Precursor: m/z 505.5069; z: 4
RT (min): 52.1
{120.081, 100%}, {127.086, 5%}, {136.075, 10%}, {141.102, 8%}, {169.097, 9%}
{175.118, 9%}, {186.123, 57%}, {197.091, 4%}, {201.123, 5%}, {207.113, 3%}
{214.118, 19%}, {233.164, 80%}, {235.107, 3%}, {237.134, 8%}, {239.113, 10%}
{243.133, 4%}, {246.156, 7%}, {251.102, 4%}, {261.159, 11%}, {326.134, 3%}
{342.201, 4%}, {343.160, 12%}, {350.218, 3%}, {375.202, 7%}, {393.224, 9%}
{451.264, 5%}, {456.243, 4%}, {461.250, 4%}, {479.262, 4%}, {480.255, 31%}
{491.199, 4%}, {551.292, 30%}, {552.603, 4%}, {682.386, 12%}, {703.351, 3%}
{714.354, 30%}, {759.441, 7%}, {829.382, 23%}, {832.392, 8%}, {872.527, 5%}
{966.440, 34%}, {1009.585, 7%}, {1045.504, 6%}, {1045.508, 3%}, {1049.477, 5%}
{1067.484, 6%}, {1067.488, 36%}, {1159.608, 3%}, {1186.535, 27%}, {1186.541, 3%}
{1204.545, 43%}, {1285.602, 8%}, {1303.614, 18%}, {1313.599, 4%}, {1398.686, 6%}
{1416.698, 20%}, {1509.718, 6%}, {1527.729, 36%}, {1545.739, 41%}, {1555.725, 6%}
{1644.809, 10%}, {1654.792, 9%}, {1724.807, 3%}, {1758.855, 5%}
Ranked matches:
#1 FINVEIVHTHDYASFAR [99%]
Chemical formula: C93H135N25O26; Intensity explained: 83%; Backbone bonds with an ion: 15 of 16; Order taken from the database: F1-I2
Peak assignments: y1 175.118, y2 246.156, y3 393.224, y4 480.255, y5 551.292, y6 714.354, y7 829.382, y8 966.440, y9 1067.488, y10 1204.545, y11 1303.614, y12 1416.698, y13 1545.739, y14 1644.809, y15 1758.855, b2 261.159, b3 375.202, y9-H2O 1049.477, y10-H2O 1186.541, y11-H2O 1285.602, y12-H2O 1398.686, y13-H2O 1527.729, a2 233.164, int. NV-CO 186.123, int. YA-CO 207.113, int. NV 214.118, int. YA 235.107, int. VH 237.134, int. HT 239.113, int. EI 243.133, int. VEI 342.201, int. NVE 343.160, int. IVH 350.218, int. IVHT 451.264, int. INVE 456.243, int. EIVH 479.262, int. HTHD 491.199, imm(F) 120.081, imm(Y) 136.075

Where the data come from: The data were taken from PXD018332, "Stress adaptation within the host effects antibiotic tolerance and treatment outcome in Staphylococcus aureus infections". Source species: Staphylococcus aureus. Sample details: extract: insoluble protein fraction, trypsin digest. For digestion, trypsin was used. The peptides were measured on Q Exactive.